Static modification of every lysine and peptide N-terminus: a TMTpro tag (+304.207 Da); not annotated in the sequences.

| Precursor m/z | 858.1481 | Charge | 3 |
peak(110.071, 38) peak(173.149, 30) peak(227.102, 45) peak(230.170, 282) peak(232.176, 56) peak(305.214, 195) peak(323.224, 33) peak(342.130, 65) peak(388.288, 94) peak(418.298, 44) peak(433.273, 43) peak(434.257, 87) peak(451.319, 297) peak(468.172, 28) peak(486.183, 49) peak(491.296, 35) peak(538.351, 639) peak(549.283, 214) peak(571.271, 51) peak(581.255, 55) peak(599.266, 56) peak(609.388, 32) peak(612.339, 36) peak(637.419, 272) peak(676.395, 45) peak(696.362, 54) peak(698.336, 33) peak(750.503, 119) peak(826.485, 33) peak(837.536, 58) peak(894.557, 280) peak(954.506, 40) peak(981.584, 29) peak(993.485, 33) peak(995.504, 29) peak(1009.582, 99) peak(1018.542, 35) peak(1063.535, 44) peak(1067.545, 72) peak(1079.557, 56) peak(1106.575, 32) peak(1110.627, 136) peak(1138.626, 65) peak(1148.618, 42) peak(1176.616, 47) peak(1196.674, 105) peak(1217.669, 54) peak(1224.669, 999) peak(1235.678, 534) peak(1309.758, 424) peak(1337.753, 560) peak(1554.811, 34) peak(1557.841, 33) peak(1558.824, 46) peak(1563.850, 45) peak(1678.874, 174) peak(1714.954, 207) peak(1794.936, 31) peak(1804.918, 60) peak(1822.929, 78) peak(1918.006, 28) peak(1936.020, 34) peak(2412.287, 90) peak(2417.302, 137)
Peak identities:
1224.669 → b5+
538.351 → y2+
1337.753 → b6+
1235.678 → y9+
1309.758 → a6+
451.319 → y1+
894.557 → y6+
637.419 → y3+
549.283 → b2+
305.214 → cleaved tag
1678.874 → b9+
1110.627 → b4+
750.503 → y4+
1196.674 → a5+
1009.582 → y7+
434.257 → b1+
1822.929 → b11+
1138.626 → y8+
342.130 → int(PED)
1804.918 → b11-H2O+
837.536 → y5+
599.266 → int(PEDGSL)
1217.669 → y9-H2O+
486.183 → int(PEDGS)
676.395 → int(KEN)
227.102 → int(PE)
1563.850 → b8+
491.296 → b3++
1936.020 → b12+
1794.936 → a11+
981.584 → b3+
1918.006 → b12-H2O+
Peptide matches:
1. EDKENIPEDGSLVSK: high, 99%
Modifications: only the fixed ones
Formula: C93[13C]21H189N21[15N]6O38
Monoisotopic mass: 2571.4213 Da
Error: +0.4 ppm
Matched intensity: 76%
Cleavages seen: 14 of 14
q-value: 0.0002
Taxon: Mus musculus
Neutral mass: 2571.422 Da
Order not fixed by the main ion series: none

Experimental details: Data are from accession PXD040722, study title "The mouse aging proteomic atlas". Taxonomy: Mus musculus. Sample conditions: strain: C57BL/6J; genotype: wild type; mixed in run: ages 6, 15, 24 and 30 months. Peptides were generated by digestion with trypsin. Note that the instrument was Orbitrap Fusion Lumos.